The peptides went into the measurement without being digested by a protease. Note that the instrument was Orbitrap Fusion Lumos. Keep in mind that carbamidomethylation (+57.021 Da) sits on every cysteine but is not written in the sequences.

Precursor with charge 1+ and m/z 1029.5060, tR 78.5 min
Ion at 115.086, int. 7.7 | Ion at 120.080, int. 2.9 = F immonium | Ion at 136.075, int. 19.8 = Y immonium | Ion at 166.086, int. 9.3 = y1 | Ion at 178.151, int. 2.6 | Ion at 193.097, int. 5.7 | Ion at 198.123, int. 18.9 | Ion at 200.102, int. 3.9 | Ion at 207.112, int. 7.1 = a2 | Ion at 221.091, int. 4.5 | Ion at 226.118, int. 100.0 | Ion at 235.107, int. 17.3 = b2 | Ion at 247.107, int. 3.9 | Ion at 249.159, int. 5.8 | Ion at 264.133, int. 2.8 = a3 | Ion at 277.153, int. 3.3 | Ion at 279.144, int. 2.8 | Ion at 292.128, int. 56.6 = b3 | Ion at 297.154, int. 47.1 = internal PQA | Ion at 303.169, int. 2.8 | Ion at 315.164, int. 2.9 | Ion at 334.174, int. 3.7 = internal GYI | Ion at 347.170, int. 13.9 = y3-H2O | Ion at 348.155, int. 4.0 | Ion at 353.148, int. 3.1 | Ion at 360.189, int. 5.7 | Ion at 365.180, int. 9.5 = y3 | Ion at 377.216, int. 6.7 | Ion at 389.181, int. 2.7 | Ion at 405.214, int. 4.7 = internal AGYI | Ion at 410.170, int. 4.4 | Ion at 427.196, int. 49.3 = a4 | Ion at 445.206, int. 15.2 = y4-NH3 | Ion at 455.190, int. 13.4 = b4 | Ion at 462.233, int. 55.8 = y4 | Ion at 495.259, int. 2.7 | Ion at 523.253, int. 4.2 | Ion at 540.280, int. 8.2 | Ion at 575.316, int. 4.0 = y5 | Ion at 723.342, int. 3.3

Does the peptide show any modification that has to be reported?
No, nothing to report.

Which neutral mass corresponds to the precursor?
Applying (m/z − 1.00728) × 1 yields 1028.499 Da.

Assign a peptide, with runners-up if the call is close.
YAGYIPQAF
Probability: 0.99
Other candidates: none in contention

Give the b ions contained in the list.
b2, b3 and b4.

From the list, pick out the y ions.
y1, y3, y4 and y5.